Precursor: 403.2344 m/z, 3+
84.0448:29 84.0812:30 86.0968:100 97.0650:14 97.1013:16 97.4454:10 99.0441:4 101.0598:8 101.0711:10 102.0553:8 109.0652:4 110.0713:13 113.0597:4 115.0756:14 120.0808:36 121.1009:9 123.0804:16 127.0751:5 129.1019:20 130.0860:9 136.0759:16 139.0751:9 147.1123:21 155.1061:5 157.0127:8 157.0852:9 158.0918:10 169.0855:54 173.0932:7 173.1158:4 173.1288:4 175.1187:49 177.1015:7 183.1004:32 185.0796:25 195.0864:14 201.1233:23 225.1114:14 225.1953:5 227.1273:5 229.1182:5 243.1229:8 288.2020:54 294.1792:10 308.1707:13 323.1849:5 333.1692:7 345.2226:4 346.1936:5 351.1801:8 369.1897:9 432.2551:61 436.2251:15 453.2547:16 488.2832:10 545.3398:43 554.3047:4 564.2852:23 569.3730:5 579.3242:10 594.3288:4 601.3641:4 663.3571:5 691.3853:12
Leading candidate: GHLQQVLSGLR [0.99]
Modified residues: none; Formula: C52H90N18O15; Theoretical neutral mass: 1206.6833 Da; Share of listed intensity explained: 47%; Bond coverage: 9 of 10; Protein: Tubulin-specific chaperone D (Tbcd, Q8BYA0); Measured neutral mass: 1206.681 Da
Peak identities: imm Q-17 at 84.0448; imm L/I at 86.0968; imm Q at 101.0711; imm H at 110.0713; y1-17 at 158.0918; y3(2+) at 173.1158; internal LS-28 at 173.1288; y1 at 175.1187; b2 at 195.0864; internal LS at 201.1233; y2 at 288.2020; b3 at 308.1707; y3 at 345.2226; y4 at 432.2551; b4 at 436.2251; y5 at 545.3398; b5 at 564.2852; b6 at 663.3571

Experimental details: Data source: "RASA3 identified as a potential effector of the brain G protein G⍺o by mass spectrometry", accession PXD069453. This one is from Mus musculus. The study asks whether activated Gαo directly binds effector proteins in the brain. Gαo complexes were immunopurified from mouse brain lysates pretreated with GDP or GTPγS, with control IgG immunoprecipitations as negative controls, in triplicate, and analysed by LC-MS/MS to find proteins enriched with active Gαo. The sample: material: whole brain lysate immunoprecipitate; treatment: anti-Gαo IP, GDP; dose: 100 µM nucleotide; extract: gel plug in-gel tryptic digest. Enzyme: trypsin. How were the spectra acquired? On Q Exactive Plus, using HCD.